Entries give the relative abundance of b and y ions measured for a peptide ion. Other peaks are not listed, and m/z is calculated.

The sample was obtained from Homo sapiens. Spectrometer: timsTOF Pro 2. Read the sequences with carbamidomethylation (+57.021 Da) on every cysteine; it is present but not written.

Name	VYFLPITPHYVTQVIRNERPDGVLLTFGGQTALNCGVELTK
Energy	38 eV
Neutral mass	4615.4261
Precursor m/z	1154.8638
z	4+
Mass & I & label \\
523.292 & 100.0 & b4 \\
490.287 & 92.4 & y4 \\
263.139 & 71.8 & b2 \\
1033.535 & 66.4 & y9 \\
834.476 & 53.4 & b7 \\
1390.699 & 45.0 & y13 \\
410.207 & 38.2 & b3 \\
920.451 & 35.1 & y8 \\
806.408 & 17.6 & y7 \\
$$$$

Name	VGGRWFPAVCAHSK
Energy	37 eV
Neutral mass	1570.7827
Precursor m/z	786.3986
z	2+
Mass & I & label \\
772.377 & 100.0 & y7 \\
602.271 & 79.4 & y5 \\
1130.556 & 75.2 & b10 \\
556.299 & 59.6 & b5 \\
1202.578 & 57.5 & y10 \\
1016.498 & 53.2 & y9 \\
370.220 & 51.8 & b4 \\
442.241 & 46.1 & y4 \\
1201.594 & 46.1 & b11 \\
703.367 & 36.2 & b6 \\
869.430 & 19.9 & y8 \\
$$$$

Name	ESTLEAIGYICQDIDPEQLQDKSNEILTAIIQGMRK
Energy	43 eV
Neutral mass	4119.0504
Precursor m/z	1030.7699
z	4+
Mass & I & label \\
431.214 & 100.0 & b4 \\
1206.649 & 97.2 & y21(2+) \\
1237.577 & 80.4 & b11 \\
631.293 & 78.5 & b6 \\
851.488 & 77.6 & y15(2+) \\
560.256 & 74.8 & b5 \\
1017.587 & 67.3 & y9 \\
916.540 & 63.6 & y8 \\
318.130 & 52.3 & b3 \\
744.377 & 39.3 & b7 \\
$$$$

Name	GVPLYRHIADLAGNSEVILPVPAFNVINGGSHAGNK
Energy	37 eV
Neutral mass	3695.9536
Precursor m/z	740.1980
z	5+
Mass & I & label \\
741.876 & 100.0 & y15(2+) \\
896.971 & 85.8 & b17(2+) \\
839.937 & 54.9 & y17(2+) \\
841.391 & 48.1 & y9 \\
847.436 & 39.1 & b16(2+) \\
1053.544 & 31.7 & y11 \\
782.915 & 28.5 & b15(2+) \\
727.348 & 25.0 & y8 \\
791.410 & 23.2 & y16(2+) \\
584.297 & 22.7 & y12(2+) \\
954.475 & 21.1 & y10 \\
367.234 & 20.6 & b4 \\
739.399 & 19.2 & b14(2+) \\
318.177 & 18.8 & y3 \\
693.350 & 18.8 & y14(2+) \\
657.831 & 18.5 & y13(2+) \\
618.348 & 18.4 & b11(2+) \\
682.378 & 17.2 & b13(2+) \\
1010.055 & 16.9 & b19(2+) \\
953.513 & 15.9 & b18(2+) \\
1007.578 & 15.1 & b9 \\
653.867 & 14.2 & b12(2+) \\
953.021 & 14.2 & y19(2+) \\
1482.745 & 14.2 & y15 \\
1002.555 & 14.0 & y20(2+) \\
421.199 & 13.8 & y9(2+) \\
1167.614 & 13.7 & y23(2+) \\
670.327 & 13.0 & y7 \\
1235.690 & 12.6 & b11 \\
896.479 & 12.1 & y18(2+) \\
561.806 & 10.0 & b10(2+) \\
823.457 & 10.0 & b7 \\
1306.727 & 8.5 & b12 \\
526.273 & 8.4 & y5 \\
530.297 & 8.4 & b5 \\
936.541 & 7.4 & b8 \\
1122.605 & 7.4 & b10 \\
1167.587 & 6.0 & y12 \\
1314.655 & 5.5 & y13 \\
1363.748 & 4.5 & b13 \\
1385.692 & 3.1 & y14 \\
$$$$